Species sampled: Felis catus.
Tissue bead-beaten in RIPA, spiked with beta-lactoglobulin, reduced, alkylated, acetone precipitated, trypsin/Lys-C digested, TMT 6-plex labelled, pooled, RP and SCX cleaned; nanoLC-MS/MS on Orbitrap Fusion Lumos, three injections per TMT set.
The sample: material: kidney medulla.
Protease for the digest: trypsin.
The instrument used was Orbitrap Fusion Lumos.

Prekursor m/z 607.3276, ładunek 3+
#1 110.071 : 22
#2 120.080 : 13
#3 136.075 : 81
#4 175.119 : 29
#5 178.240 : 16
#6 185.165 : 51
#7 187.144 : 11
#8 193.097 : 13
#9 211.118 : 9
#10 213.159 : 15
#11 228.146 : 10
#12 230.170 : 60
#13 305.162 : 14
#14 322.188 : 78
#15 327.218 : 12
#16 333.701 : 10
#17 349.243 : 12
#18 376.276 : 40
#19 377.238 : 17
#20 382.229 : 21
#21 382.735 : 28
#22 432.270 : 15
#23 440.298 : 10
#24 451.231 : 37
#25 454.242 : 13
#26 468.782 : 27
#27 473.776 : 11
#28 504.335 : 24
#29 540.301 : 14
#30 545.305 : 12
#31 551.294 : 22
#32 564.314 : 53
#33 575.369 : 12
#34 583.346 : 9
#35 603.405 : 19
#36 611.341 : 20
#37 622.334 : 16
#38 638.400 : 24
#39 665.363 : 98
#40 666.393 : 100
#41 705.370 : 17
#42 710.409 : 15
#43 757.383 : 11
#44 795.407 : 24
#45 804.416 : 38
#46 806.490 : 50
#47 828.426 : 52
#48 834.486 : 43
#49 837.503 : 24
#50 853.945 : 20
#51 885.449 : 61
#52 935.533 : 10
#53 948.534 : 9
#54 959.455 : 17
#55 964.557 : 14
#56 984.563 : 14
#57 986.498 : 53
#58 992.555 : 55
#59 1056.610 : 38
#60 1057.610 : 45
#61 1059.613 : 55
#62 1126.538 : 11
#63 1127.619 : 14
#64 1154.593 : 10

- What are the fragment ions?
  y1 +R (175.12) | y2 +F (322.19) | y3 +E (451.23) | y4 +L (564.31) | y5 +T (665.36) | y6 +Y (828.43) | y7 +G (885.45) | y8 +T (986.50) | y10 +PA (1154.59) | y14(2+) (804.42) | y15(2+) +V (853.95) | b2 +LV (213.16) | b4 +AR (440.30) | b6 +PE (666.39) | b6(2+) (333.70) | b7(2+) +P (382.23) | b8 +A (834.49) | b9 +T (935.53) | b10 +G (992.56) | y2-17 (305.16) | y14-18(2+) (795.41) | a2 (185.17) | a6 (638.40) | a8 (806.49) | a10 (964.56) | internal AR (228.15) | internal ARPE (454.24) | imm F (120.08) | imm Y (136.08)

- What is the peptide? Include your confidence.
  LVARPEPATGYTLEFR [secure]

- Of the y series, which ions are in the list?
  y1, y2, y3, y4, y5, y6, y7, y8, y10, y14 and y15.